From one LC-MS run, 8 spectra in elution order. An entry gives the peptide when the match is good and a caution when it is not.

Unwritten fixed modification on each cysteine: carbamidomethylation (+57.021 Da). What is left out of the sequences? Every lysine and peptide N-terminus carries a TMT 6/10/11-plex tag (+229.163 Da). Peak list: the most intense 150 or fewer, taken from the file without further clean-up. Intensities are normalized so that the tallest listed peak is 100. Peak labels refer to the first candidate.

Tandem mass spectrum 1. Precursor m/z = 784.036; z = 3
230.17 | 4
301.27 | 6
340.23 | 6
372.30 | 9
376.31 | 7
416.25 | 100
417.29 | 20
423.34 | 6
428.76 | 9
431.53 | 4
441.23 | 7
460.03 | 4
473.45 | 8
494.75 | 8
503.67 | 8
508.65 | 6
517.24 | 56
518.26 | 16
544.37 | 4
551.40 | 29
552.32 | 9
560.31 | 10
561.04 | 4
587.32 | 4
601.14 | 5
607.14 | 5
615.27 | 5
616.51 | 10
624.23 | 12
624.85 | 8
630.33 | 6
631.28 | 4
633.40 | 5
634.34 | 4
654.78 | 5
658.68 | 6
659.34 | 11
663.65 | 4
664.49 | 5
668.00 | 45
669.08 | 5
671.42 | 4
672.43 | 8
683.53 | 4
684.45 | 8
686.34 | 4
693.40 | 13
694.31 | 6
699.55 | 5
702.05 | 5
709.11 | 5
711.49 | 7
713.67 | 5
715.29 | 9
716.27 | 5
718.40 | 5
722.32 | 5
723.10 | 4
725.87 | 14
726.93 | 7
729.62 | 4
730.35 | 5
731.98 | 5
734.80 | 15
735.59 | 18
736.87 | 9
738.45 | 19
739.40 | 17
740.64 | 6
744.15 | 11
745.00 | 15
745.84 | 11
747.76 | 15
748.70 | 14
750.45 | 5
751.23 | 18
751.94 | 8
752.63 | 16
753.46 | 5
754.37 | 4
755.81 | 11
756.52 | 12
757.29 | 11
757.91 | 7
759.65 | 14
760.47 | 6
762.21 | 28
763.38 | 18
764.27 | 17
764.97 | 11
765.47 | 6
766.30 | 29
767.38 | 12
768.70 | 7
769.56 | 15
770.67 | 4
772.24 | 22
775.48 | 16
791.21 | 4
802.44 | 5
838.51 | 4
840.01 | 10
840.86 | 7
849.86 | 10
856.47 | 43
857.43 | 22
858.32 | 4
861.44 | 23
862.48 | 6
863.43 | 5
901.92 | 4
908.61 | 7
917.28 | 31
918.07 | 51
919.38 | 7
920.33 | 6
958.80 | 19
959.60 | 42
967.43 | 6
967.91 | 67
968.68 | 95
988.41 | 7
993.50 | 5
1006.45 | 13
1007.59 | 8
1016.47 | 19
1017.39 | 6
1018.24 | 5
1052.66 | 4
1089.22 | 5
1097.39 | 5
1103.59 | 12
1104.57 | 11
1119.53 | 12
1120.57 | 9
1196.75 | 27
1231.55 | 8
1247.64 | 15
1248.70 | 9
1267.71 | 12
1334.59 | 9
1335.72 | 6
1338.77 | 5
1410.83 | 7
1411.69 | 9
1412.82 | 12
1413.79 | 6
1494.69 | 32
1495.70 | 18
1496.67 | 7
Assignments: y4 (416.25), y4 13C (417.29), y8++ (428.76), y5 (517.24), y5 13C (518.26), y11++ (616.51), b10++ (624.23), y6 (630.33), b11++ (668.00), y14++ (745.00), b12++ (747.76), y8 (856.47), y8 13C (857.43), b15++ (917.28), b7 (919.38), b16++ (967.91), b8-H2O (988.41), b8 (1006.45), b8 13C (1007.59), y9 (1016.47), y9 13C (1017.39), y10 (1103.59), y10 13C (1104.57), b9 (1119.53), b9 13C (1120.57), y11 (1231.55), b10 (1247.64), b10 13C (1248.70), b11 (1334.59), b11 13C (1335.72), b12 (1494.69), b12 13C (1495.70)
Likeliest peptide: TGDCQAGSLQSCPELTPGSR, 99%
Molecular formula: C91[13C]4H157N28[15N]O36S2 | Measured neutral mass: 2349.086 Da

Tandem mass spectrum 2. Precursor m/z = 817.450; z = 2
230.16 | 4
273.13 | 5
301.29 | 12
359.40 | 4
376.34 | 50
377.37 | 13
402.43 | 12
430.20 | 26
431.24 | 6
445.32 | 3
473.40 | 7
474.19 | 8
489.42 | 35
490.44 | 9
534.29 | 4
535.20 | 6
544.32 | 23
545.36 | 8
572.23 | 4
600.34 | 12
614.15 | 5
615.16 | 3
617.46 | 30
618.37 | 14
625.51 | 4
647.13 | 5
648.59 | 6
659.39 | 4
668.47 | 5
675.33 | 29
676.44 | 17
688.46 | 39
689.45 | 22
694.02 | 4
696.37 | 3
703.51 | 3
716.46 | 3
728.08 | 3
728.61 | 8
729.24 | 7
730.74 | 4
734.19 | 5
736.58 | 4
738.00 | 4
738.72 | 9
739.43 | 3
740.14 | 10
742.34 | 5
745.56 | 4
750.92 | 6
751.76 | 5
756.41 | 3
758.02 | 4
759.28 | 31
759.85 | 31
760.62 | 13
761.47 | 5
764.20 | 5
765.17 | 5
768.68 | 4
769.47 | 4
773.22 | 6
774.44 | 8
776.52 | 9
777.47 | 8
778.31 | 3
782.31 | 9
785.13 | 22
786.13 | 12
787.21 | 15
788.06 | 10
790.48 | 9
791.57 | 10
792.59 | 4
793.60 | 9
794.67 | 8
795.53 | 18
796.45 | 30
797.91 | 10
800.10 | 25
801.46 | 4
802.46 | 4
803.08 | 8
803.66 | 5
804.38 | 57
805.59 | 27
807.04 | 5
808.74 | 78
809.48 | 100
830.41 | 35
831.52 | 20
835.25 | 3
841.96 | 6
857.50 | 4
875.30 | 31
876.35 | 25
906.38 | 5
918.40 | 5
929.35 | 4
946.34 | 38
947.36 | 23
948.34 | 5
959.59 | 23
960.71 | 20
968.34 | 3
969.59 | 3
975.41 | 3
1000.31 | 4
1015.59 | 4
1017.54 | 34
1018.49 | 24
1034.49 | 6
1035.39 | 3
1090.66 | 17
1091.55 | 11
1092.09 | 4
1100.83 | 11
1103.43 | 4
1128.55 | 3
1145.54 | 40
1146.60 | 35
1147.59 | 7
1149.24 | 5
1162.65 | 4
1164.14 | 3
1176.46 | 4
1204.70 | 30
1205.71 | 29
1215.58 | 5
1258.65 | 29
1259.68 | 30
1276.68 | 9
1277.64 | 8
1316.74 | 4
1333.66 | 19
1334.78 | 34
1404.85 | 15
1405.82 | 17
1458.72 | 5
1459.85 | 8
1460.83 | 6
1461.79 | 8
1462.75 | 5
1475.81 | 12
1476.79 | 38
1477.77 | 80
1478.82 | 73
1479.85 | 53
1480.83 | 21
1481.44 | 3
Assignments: a1 (273.13), b1 (301.29), y1 (376.34), y1 13C (377.37), b2 (430.20), b2 13C (431.24), y2 (489.42), y2 13C (490.44), b3 (544.32), b3 13C (545.36), y3 (617.46), y3 13C (618.37), b4 (675.33), y4 (688.46), y4 13C (689.45), b5 (804.38), precursor-H2O++ (808.74), y6 (830.41), y6 13C (831.52), b6-H2O (857.50), b6 (875.30), b7-NH3 (929.35), b7 (946.34), b7 13C (947.36), y7 (959.59), b8 (1017.54), b8 13C (1018.49), y8 (1090.66), y8 13C (1091.55), b9-NH3 (1128.55), b9 (1145.54), b9 13C (1146.60), y9 (1204.70), y9 13C (1205.71), b10 (1258.65), y10-NH3 (1316.74), y10 (1333.66)
Likeliest peptide: AENMEAAAQLK, 99%
Molecular formula: C64[13C]8H122N16[15N]2O22S | Measured neutral mass: 1632.885 Da

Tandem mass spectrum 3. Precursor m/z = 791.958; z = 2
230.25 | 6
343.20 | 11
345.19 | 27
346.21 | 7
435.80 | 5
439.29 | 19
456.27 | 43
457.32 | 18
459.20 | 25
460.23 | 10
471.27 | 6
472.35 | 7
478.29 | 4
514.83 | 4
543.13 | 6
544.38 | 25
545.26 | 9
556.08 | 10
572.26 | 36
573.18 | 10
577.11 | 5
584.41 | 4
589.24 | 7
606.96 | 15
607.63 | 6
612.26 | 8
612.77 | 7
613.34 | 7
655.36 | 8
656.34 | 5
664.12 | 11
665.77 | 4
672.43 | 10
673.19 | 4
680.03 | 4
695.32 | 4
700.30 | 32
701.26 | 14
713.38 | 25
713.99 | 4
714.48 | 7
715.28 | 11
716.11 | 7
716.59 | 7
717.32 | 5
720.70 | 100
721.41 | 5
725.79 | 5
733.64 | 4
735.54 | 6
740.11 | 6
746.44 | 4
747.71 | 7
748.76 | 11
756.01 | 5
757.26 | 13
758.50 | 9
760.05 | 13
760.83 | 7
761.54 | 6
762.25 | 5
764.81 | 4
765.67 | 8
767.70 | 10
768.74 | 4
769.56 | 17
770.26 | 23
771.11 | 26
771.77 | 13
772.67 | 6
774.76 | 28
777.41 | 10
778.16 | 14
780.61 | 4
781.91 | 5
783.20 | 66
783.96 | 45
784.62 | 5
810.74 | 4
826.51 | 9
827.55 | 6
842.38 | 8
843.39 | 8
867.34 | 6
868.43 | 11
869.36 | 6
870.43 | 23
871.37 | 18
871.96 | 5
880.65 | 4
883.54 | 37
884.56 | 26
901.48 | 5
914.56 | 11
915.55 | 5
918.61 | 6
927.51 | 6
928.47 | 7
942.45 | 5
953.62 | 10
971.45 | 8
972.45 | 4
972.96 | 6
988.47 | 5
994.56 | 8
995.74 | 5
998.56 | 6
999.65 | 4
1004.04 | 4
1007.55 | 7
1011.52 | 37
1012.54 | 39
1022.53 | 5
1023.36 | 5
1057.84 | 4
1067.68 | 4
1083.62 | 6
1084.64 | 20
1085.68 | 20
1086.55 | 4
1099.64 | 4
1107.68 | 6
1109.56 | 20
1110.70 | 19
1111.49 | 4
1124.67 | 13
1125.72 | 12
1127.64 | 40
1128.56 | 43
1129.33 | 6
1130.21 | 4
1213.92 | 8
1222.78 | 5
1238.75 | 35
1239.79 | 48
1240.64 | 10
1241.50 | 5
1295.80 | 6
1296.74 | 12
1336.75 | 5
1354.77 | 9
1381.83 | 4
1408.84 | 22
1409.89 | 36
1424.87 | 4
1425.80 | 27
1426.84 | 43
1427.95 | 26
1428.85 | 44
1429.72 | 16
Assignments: y3 or b1 (343.20), y4-NH3 (439.29), y4 (456.27), y4 13C (457.32), b2 (472.35), y6-H2O (695.32), y6 (713.38), precursor-H2O++ (783.20), y7 (842.38), b5 (870.43), b6 (998.56), b6 13C (999.65), b7-H2O (1109.56), b7 (1127.64), b10 (1408.84)
Likeliest peptide: IERIEQELPAR, 90%
Molecular formula: C66[13C]4H120N19[15N]O21 | Measured neutral mass: 1581.901 Da

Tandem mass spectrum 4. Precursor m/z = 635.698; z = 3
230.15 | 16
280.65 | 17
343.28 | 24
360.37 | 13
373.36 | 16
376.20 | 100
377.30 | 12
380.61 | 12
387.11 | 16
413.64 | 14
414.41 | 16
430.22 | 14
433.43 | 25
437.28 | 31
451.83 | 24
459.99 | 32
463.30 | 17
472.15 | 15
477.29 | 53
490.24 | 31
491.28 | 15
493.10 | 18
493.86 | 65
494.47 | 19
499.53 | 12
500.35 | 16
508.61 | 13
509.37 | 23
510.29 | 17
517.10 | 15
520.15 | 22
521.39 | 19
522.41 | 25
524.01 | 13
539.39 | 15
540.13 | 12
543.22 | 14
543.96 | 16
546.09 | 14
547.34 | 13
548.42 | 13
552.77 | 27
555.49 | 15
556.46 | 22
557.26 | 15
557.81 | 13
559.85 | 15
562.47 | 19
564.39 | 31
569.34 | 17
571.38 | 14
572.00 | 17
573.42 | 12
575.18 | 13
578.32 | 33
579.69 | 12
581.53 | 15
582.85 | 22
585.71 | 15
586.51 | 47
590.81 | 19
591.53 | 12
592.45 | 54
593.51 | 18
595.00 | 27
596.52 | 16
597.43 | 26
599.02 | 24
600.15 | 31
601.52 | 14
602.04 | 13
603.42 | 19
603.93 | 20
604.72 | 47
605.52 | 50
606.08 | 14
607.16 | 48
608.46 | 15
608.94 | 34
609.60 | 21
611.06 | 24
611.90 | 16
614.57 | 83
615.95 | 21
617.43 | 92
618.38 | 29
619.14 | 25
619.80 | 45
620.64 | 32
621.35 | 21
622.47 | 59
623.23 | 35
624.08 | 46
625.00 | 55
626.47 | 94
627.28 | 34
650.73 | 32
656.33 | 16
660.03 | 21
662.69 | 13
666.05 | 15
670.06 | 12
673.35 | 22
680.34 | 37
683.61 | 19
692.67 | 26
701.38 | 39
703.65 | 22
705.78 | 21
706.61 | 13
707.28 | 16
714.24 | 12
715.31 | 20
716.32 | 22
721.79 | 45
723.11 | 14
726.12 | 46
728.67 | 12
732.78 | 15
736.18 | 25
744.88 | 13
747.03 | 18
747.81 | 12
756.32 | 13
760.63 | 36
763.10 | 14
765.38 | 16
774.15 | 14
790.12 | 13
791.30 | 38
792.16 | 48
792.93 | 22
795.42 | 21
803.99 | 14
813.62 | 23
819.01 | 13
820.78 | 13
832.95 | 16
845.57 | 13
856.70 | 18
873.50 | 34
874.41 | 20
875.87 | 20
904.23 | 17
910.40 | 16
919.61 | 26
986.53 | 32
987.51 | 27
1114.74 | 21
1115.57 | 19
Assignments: y1 (376.20), y1 13C (377.30), b6++ (437.28), y2 (490.24), b7++ (493.86), y8++ (573.42), b9++ (586.51), y3 (605.52), b10++ (650.73), y11++ (760.63), y5 (791.30), b6 (873.50), b6 13C (874.41), b7 (986.53), b8 (1114.74), b8 13C (1115.57)
Likeliest peptide: VGQFVLIQGEDNK, 99%
Molecular formula: C80[13C]8H143N19[15N]2O25 | Measured neutral mass: 1904.072 Da

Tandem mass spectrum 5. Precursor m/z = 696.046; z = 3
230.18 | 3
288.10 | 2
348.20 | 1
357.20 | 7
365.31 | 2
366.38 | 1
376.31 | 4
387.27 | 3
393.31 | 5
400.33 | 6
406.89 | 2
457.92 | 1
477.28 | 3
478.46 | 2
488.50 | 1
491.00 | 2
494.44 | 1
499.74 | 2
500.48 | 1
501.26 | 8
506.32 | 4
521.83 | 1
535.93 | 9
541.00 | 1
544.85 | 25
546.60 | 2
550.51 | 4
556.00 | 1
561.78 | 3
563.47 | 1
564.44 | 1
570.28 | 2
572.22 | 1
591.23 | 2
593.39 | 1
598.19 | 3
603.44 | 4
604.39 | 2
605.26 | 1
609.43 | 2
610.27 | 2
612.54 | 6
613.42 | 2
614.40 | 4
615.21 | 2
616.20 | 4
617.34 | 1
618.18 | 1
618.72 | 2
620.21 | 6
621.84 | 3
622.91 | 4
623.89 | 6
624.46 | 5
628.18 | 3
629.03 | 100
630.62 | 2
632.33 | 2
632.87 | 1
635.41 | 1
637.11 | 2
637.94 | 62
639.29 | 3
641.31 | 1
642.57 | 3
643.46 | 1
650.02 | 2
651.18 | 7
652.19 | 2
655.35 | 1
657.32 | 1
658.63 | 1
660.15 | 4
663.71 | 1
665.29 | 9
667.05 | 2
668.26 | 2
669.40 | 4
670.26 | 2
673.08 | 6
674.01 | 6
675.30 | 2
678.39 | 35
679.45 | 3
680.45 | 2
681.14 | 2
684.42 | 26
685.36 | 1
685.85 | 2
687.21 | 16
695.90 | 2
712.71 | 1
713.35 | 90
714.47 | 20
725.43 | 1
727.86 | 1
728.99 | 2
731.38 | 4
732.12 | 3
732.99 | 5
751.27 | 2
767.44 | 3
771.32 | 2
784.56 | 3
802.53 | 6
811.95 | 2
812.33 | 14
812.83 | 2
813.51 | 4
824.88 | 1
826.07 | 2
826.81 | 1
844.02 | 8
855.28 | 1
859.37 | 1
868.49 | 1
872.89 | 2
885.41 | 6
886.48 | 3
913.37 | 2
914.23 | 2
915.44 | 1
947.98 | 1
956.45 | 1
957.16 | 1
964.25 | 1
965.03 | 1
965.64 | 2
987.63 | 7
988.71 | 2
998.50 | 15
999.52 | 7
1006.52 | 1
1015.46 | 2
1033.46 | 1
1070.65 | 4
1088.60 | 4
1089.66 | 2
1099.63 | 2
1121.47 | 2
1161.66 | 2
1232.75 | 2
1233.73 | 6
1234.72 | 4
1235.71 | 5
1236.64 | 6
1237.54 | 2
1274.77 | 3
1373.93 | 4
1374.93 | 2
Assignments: y3 (400.33), y8++ (499.74), y4 (501.26), b8-H2O++ (535.93), b8++ (544.85), y10++ (614.40), y5 (616.20), y5 13C (617.34), b9-H2O++ (629.03), b9++ (637.94), y12++ (678.39), b10++ (687.21), y6 (713.35), b4 (731.38), b5 (802.53), y7 (812.33), b13++ (844.02), b7 (987.63), b7 13C (988.71), y8 (998.50), y8 13C (999.52), b8-H2O (1070.65), b8 (1088.60), b8 13C (1089.66), y9 (1099.63), b9 (1274.77)
Likeliest peptide: LQFLAGQTWVPDTPQR, 99%
Molecular formula: C93[13C]4H149N24[15N]O26 | Measured neutral mass: 2085.116 Da

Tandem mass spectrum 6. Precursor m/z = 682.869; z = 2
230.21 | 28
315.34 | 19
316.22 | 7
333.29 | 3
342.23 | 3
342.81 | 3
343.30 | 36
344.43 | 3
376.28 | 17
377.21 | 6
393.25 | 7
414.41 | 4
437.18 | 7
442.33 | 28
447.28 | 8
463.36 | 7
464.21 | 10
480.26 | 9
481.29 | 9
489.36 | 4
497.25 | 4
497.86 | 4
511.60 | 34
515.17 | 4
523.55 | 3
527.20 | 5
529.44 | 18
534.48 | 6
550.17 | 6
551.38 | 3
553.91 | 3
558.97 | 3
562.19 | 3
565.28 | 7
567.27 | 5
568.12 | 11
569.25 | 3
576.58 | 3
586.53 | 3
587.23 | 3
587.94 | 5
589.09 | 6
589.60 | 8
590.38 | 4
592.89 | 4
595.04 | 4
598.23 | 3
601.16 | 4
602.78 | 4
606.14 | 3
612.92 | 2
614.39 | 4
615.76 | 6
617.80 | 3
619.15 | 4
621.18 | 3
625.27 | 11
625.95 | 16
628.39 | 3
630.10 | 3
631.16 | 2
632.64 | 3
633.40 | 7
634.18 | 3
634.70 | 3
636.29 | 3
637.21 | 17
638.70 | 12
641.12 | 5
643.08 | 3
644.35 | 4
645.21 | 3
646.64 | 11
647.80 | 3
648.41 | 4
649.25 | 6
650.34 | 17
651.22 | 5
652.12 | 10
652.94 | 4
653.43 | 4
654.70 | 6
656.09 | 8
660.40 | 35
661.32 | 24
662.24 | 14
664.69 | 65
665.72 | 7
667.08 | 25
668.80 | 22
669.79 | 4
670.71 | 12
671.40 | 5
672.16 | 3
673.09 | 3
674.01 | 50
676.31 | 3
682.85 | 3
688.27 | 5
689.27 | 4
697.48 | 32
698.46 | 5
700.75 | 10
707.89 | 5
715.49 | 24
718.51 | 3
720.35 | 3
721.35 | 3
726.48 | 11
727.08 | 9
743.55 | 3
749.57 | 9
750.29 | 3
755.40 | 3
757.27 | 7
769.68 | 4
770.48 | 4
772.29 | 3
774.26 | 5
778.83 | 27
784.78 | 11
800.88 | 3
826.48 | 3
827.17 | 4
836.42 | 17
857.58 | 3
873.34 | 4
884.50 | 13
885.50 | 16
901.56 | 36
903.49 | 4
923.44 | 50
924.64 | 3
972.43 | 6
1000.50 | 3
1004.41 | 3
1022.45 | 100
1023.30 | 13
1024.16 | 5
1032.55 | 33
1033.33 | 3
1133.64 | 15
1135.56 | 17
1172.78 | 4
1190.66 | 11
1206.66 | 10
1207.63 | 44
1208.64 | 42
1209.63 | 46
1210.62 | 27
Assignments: a1 (315.34), y3 (333.29), b1 (343.30), a2 (414.41), b2 (442.33), y4-NH3 (447.28), y4 (464.21), b3 (529.44), y5 (650.34), y5 13C (651.22), precursor-H2O++ (674.01), b4-H2O (697.48), b4-H2O 13C (698.46), b4 (715.49), y6 (836.42), b5 (901.56), y7 (923.44), y7 13C (924.64), y8 (1022.45), y8 13C (1023.30), b6 (1032.55), b7 (1133.64), b8 (1190.66)
Likeliest peptide: IVSWWMTGR, 99%
Molecular formula: C61[13C]4H98N15[15N]O14S | Measured neutral mass: 1363.723 Da

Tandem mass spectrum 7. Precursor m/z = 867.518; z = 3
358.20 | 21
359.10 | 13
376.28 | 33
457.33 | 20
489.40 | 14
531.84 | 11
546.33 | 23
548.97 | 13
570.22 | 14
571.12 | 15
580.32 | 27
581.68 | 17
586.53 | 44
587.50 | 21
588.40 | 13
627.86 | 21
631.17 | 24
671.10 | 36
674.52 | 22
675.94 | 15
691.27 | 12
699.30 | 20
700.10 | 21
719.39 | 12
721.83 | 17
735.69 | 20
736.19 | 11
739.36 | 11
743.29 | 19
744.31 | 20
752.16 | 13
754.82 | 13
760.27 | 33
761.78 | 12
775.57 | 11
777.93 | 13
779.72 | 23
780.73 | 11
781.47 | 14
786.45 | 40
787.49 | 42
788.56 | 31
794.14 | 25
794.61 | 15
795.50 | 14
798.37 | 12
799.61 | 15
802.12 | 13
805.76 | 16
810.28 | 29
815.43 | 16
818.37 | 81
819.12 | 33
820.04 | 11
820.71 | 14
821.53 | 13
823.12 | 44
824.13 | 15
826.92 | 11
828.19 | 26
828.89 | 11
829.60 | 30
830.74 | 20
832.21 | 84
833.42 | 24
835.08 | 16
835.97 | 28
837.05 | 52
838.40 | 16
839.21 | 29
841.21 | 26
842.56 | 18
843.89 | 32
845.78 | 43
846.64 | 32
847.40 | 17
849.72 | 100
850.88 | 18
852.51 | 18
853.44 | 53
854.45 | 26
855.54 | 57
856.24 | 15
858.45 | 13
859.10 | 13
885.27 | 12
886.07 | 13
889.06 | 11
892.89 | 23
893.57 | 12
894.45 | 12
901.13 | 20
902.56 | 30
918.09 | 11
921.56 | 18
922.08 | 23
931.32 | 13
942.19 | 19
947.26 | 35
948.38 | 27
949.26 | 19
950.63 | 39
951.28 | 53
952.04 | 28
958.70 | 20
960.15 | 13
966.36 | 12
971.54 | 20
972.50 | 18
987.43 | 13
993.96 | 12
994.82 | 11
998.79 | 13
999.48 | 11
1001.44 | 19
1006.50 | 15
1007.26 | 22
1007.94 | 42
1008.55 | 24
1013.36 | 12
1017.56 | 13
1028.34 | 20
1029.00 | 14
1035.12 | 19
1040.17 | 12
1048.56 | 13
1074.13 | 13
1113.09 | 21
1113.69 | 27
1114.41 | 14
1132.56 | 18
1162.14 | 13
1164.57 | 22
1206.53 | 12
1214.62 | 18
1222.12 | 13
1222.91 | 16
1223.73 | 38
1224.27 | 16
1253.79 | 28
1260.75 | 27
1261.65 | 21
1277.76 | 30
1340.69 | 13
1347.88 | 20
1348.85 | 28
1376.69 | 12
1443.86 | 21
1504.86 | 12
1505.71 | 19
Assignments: y1 (376.28), y2 (489.40), y3 (546.33), b10++ (631.17), y11++ (671.10), b11++ (674.52), b14++ (815.43), y7 or b17++ (971.54), b18++ (1028.34), y10 (1253.79), b10 (1260.75), b10 13C (1261.65), y11 (1340.69), b11 (1347.88)
Likeliest peptide: YTVAPTSLVVSPGQQALLGLK, 80%; anything else, 20%
Measured neutral mass: 2599.532 Da

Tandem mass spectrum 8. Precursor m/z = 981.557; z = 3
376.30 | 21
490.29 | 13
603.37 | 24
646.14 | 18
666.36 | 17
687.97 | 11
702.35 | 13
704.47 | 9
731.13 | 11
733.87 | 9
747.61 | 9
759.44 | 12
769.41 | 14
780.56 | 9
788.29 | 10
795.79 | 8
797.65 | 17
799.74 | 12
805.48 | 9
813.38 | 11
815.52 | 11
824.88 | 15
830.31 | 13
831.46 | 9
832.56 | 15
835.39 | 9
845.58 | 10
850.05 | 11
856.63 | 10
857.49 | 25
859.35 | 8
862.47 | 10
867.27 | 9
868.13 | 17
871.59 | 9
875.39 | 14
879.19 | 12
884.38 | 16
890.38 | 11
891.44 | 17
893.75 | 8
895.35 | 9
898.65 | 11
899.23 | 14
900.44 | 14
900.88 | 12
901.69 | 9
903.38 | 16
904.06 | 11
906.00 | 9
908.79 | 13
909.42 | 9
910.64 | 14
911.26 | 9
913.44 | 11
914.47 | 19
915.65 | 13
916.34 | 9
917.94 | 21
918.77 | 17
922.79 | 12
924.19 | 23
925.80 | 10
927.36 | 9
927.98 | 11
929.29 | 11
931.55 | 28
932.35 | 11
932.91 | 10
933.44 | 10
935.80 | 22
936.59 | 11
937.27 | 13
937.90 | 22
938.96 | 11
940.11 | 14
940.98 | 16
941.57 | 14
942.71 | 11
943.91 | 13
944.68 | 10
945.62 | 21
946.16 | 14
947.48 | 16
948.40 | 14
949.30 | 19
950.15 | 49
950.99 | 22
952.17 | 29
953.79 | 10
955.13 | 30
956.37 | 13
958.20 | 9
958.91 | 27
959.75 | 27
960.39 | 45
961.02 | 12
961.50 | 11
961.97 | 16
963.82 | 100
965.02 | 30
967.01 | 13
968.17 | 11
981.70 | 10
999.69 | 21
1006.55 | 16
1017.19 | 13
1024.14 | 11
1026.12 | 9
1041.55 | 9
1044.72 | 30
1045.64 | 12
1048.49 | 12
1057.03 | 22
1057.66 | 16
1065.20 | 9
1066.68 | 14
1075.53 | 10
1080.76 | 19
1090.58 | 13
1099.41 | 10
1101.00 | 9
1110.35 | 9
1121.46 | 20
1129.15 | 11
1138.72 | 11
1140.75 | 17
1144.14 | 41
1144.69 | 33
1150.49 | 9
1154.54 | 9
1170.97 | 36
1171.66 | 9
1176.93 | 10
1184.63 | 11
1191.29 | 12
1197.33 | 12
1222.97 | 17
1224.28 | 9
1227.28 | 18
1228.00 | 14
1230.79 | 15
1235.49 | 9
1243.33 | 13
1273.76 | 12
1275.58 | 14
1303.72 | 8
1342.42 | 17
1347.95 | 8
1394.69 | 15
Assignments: y1 (376.30), y2 (490.29), y3 (603.37), y4 or y11++ (702.35), b10++ (799.74), y6 (931.55), y6 13C (932.35), b13++ (950.15), b14++ (1006.55), y7 (1044.72), y7 13C (1045.64), b17++ (1170.97), b18++ (1227.28), y9 (1230.79)
Likeliest peptide: FKNM(+15.99)FLVGEGDSVITQVLNK, 99%
Molecular formula: C125[13C]12H223N28[15N]3O37S | Measured neutral mass: 2941.649 Da

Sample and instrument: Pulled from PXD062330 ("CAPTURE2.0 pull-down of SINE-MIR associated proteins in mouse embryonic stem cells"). Source species: Mus musculus. Sample details: strain: embryonic stem cells; material: cells; extract: CAPTURE2.0 biotin pull-down (biotinylated dCas9 with MIR-targeting sgRNAs). Proteolysis was carried out with trypsin. MS/MS on Orbitrap Eclipse, fragmentation by CID. Fragment m/z values are accurate only to about 0.5.